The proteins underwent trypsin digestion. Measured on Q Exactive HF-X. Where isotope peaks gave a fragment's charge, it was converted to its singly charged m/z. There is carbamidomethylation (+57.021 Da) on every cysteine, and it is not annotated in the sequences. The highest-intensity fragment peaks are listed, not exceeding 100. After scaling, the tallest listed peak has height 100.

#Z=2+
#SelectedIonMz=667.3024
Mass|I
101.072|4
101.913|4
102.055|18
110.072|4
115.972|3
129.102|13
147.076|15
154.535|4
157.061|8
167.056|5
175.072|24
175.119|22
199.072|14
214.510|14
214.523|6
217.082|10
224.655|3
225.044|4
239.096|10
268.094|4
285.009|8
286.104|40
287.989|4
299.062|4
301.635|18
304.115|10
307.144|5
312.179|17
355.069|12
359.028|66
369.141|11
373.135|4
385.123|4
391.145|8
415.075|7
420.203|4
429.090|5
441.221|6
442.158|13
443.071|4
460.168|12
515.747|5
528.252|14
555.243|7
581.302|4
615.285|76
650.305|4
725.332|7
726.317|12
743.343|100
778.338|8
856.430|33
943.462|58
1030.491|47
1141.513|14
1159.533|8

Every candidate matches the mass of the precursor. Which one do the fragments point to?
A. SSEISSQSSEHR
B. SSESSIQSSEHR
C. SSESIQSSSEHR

Best fit: B
Counting the matched b and y ions gives 11 for A, 14 for B and 12 for C.

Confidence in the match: 99%
Annotated peaks: 175.119 y1+; 312.179 y2+; 441.221 y3+; 528.252 y4+; 615.285 y5+; 743.343 y6+; 856.430 y7+; 943.462 y8+; 1030.491 y9+; 515.747 y9++; 1159.533 y10+; 175.072 b2+; 304.115 b3+; 391.145 b4+; 725.332 y6-H2O+; 726.317 y6-NH3+; 420.203 y7-NH3++; 157.061 b2-H2O+; 286.104 b3-H2O+; 373.135 b4-H2O+; 460.168 b5-H2O+; 147.076 a2+; 199.072 internal SE-H2O; 217.082 internal SE; 101.072 immonium Q; 102.055 immonium E; 110.072 immonium H